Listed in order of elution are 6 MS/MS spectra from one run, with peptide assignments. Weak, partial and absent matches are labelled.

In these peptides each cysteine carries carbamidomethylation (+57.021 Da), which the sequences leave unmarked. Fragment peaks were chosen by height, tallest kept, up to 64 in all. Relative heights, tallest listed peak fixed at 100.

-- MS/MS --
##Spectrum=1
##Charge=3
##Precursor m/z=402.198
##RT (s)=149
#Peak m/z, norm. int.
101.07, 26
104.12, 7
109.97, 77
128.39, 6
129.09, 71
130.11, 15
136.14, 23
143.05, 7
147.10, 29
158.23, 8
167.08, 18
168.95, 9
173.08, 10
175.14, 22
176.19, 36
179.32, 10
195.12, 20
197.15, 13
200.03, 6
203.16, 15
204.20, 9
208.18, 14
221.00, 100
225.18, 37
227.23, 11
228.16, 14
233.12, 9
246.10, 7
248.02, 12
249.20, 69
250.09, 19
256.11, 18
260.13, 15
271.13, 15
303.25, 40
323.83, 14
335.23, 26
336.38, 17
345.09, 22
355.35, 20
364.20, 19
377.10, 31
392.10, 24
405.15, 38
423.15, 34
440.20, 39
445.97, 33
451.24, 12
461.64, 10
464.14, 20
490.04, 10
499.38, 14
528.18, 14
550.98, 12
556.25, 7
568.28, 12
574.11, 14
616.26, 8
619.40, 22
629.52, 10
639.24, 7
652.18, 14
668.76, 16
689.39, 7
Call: (-17.03)-QHSSLTQHQR (fairly high)
PTMs: cyclisation to pyroglutamate on the N-terminus; Monoisotopic mass: 1203.5745 Da; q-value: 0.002; Neutral mass: 1203.572 Da
Fragment annotation: 175.14 = y1 +R | 303.25 = y2 +Q | 440.20 = y3 +H | 568.28 = y4 +Q | 335.23 = y5²⁺ +T | 249.20 = b2 +(-17.03)-QH | 423.15 = b4 +SS | 405.15 = b4-H2O | 221.00 = a2 or y3²⁺ | 109.97 = H immonium

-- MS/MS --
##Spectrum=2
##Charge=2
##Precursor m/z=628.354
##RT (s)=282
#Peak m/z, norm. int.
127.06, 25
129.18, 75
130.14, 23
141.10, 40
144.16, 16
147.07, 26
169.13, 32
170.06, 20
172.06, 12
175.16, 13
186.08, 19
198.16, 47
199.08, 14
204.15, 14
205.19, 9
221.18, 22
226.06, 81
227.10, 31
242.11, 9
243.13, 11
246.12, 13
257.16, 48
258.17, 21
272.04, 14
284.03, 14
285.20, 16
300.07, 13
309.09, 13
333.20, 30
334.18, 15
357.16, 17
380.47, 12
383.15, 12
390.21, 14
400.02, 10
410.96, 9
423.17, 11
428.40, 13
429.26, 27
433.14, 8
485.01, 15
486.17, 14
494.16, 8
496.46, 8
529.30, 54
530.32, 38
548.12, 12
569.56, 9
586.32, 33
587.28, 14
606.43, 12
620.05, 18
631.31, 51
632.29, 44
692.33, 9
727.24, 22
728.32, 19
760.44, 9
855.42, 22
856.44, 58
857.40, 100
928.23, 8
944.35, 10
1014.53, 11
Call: unidentified
Neutral mass: 1254.693 Da

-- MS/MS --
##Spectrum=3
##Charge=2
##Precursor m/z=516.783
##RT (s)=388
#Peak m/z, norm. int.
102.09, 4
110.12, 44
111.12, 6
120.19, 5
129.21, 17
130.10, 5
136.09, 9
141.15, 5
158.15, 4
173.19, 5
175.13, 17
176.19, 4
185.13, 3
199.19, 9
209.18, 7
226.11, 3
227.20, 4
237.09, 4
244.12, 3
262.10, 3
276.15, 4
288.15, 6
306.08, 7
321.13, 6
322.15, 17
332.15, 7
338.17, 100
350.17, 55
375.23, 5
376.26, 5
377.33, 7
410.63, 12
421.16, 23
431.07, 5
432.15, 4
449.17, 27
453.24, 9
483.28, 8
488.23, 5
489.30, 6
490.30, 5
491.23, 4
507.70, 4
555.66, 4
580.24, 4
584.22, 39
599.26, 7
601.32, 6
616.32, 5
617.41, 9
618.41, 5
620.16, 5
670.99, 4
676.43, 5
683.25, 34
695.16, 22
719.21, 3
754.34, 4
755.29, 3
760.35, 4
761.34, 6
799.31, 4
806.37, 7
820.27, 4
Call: unidentified
Neutral mass: 1031.551 Da

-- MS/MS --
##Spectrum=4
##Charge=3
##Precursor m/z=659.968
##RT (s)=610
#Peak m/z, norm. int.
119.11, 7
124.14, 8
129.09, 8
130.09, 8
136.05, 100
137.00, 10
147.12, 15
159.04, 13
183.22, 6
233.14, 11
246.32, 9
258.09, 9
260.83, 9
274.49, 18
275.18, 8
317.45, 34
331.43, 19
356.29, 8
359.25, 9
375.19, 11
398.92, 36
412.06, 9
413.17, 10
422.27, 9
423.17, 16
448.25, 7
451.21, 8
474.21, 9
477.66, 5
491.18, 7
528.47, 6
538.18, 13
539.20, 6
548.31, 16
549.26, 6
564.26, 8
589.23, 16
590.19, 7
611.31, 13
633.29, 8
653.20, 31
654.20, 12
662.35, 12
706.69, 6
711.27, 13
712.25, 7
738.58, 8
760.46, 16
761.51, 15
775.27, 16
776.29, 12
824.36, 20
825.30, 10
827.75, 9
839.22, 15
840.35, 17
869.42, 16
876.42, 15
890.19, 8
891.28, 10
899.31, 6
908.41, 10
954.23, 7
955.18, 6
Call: not identified
Neutral mass: 1976.882 Da

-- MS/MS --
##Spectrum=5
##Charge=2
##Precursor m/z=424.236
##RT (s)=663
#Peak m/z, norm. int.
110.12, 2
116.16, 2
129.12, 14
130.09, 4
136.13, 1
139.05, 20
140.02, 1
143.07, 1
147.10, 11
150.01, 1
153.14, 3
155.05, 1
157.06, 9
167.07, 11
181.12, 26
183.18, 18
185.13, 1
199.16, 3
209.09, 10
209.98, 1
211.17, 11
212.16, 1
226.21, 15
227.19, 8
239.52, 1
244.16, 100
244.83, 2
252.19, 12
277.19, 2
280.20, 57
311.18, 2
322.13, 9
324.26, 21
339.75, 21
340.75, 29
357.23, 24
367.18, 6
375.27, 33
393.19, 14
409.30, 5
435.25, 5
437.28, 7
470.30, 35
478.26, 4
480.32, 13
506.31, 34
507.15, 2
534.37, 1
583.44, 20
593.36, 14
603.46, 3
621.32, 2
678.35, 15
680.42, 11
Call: unidentified
Neutral mass: 846.457 Da

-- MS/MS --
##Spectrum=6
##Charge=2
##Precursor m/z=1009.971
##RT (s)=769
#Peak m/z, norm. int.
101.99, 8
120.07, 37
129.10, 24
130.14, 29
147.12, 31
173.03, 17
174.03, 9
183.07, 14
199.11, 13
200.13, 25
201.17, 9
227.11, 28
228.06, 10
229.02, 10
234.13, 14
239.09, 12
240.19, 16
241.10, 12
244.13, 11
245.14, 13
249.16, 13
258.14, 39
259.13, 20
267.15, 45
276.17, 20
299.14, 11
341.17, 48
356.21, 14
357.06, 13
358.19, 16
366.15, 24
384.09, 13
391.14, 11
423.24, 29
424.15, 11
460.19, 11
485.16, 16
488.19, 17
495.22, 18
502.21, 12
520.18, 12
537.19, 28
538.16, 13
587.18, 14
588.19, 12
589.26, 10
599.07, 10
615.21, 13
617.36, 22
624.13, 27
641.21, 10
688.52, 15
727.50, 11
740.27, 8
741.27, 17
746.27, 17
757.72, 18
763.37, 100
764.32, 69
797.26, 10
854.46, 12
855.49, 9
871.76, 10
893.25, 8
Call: no peptide assigned
Neutral mass: 2017.927 Da

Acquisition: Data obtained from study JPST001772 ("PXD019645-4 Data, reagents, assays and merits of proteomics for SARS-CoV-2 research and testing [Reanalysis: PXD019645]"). The protease here was trypsin. Recorded on Orbitrap Fusion Lumos. Fragment m/z values are accurate only to about 0.5.